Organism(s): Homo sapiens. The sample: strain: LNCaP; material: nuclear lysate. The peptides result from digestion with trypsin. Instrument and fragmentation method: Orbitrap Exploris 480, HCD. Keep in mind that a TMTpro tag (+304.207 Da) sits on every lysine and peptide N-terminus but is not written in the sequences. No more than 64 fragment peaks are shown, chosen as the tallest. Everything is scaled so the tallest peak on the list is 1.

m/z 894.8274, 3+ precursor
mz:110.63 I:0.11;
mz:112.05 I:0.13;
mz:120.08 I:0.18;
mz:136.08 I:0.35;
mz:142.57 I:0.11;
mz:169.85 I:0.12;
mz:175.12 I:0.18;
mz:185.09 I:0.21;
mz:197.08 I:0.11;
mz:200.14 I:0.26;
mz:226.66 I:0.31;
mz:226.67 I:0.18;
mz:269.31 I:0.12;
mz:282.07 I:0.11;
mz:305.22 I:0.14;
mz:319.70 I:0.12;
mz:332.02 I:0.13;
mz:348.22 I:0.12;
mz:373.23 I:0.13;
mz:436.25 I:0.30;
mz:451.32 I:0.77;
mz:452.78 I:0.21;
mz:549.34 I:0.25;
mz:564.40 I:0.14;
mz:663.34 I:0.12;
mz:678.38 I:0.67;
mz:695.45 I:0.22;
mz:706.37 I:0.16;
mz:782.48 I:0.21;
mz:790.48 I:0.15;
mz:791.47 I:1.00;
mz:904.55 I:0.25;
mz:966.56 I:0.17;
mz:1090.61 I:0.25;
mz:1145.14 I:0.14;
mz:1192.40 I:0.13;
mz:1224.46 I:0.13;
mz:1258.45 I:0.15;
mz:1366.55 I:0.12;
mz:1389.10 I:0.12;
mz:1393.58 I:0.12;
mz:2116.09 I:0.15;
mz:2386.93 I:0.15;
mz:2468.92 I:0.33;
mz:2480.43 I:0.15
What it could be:
1. MIELLADNINLGDPSSMLK, firm
PTMs: only the fixed ones
Share of listed intensity explained: 47%
Backbone bonds with an ion: 11 of 18
Source protein: HEAT repeat-containing protein 1 (HEATR1, Q9H583)
Position in protein: 664-682
Organism: Homo sapiens
Measured neutral mass: 2681.460 Da
Stretches of unproven order: A6-D7, N8-D13, P14-S15
Ions assigned: 185.09 [int PS], 305.22 [intact tag], 436.25 [b1], 451.32 [y1], 549.34 [b2], 564.40 [y2], 678.38 [b3], 695.45 [y3], 782.48 [y4], 791.47 [b4], 904.55 [b5], 966.56 [y6], 1090.61 [b7]